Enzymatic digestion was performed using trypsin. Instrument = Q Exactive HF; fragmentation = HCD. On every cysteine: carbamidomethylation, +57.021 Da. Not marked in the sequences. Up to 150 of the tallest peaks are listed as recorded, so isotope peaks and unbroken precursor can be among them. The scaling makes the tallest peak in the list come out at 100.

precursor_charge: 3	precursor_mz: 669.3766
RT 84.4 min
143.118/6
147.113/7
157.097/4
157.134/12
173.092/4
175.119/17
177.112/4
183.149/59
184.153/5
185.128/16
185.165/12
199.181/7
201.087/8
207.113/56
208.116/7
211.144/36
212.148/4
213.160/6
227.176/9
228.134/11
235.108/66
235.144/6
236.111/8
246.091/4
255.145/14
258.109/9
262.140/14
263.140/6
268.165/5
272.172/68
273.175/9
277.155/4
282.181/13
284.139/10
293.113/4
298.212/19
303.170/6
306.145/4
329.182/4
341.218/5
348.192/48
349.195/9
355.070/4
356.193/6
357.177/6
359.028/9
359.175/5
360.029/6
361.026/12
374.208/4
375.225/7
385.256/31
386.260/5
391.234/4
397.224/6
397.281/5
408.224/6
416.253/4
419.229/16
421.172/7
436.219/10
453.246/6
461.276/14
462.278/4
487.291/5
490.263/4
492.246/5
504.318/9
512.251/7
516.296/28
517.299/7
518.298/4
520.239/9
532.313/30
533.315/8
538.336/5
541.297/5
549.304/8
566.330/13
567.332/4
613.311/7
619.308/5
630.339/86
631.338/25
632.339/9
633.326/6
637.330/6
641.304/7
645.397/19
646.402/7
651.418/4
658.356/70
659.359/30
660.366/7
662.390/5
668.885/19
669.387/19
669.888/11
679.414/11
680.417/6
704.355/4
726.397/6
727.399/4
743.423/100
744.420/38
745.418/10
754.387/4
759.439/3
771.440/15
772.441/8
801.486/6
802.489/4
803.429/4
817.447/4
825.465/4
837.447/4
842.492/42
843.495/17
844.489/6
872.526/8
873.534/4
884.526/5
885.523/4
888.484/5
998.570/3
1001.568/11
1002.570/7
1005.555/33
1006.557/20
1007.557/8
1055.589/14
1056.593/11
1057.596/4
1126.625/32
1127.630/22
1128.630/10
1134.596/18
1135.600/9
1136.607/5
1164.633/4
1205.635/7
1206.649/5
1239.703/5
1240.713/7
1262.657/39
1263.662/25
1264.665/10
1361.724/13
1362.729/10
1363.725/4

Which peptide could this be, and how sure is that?
AYLLAIVGAEYVLNMLPR
Conf.: near certain

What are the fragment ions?
- 175.12: y1
- 272.17: y2
- 385.26: y3
- 516.30: y4
- 630.34: y5
- 743.42: y6
- 842.49: y7
- 1005.56: y8
- 1134.60: y9
- 1205.64: y10
- 1262.66: y11
- 1361.72: y12
- 235.11: b2
- 348.19: b3
- 461.28: b4
- 532.31: b5
- 645.40: b6
- 801.49: b8
- 872.53: b9
- 1001.57: b10
- 1164.63: b11
- 255.15: y2-NH3
- 613.31: y5-NH3
- 726.40: y6-NH3
- 825.47: y7-NH3
- 207.11: a2
- 504.32: a5
- 157.10: internal VG
- 157.13: internal LA-CO
- 173.09: internal AE-CO
- 183.15: internal LP-CO
- 185.13: internal LA
- 185.17: internal IV-CO
- 199.18: internal LL-CO
- 201.09: internal AE
- 211.14: internal LP
- 213.16: internal IV
- 227.18: internal LL
- 228.13: internal LN
- 235.14: internal YV-CO
- 246.09: internal NM
- 258.11: internal GAE
- 263.14: internal YV
- 277.16: internal YL
- 293.11: internal EY
- 298.21: internal LLA
- 341.22: internal AIVG
- 357.18: internal VGAE
- 359.18: internal LNM
- 397.28: internal LAIV
- 421.17: internal GAEY
- 490.26: internal YVLN
- 184.15: internal LP-CO iso1
- 208.12: a2 iso1
- 212.15: internal LP iso1
- 236.11: b2 iso1
- 273.18: y2 iso1
- 349.20: b3 iso1
- 386.26: y3 iso1
- 462.28: b4 iso1
- 517.30: y4 iso1
- 518.30: y4 iso2
- 533.32: b5 iso1
- 631.34: y5 iso1
- 632.34: y5 iso2
- 646.40: b6 iso1
- 727.40: y6-NH3 iso1
- 744.42: y6 iso1
- 745.42: y6 iso2
- 802.49: b8 iso1
- 843.50: y7 iso1
- 873.53: b9 iso1
- 1002.57: b10 iso1
- 1006.56: y8 iso1
- 1007.56: y8 iso2
- 1135.60: y9 iso1
- 1136.61: y9 iso2
- 1206.65: y10 iso1
- 1263.66: y11 iso1
- 1264.67: y11 iso2
- 1362.73: y12 iso1
- 1363.73: y12 iso2

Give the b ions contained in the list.
b2, b3, b4, b5, b6, b8, b9, b10 and b11.

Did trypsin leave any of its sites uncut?
Missed sites: 0.